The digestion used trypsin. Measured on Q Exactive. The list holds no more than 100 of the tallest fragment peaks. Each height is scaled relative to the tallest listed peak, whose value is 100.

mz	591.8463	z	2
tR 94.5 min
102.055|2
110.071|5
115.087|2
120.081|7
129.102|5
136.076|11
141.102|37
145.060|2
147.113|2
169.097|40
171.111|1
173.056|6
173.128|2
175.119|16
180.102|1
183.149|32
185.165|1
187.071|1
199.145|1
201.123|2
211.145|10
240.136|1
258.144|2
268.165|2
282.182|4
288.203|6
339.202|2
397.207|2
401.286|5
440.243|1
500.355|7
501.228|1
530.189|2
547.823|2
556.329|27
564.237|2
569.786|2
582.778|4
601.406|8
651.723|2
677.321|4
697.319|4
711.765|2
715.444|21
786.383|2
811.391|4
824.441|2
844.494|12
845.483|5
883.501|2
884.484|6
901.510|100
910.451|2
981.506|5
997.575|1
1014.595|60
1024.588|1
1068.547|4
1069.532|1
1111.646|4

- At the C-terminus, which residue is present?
  Residue: arginine (R).

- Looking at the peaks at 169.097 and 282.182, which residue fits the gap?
  Delta = 113.085; match: leucine or isoleucine (L/I) (residue mass 113.084).

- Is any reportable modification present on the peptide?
  No reportable modification.

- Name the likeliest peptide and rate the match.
  - APLGENTVLLR [almost certain, 99%]

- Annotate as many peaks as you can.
  E immonium (102.055) | a2 (141.102) | b2 (169.097) | LG internal (171.111) | TV-CO internal (173.128) | y1 (175.119) | PL-CO internal (183.149) | GE internal (187.071) | TV internal (201.123) | PL internal (211.145) | PLG internal (268.165) | b3 (282.182) | y2 (288.203) | b4 (339.202) | PLGE internal (397.207) | y3 (401.286) | y4 (500.355) | y10(2+) (556.329) | y5 (601.406) | y6 (715.444) | y7 (844.494) | y8-H2O (883.501) | y8-NH3 (884.484) | y8 (901.510) | y9-NH3 (997.575) | y9 (1014.595) | y10 (1111.646)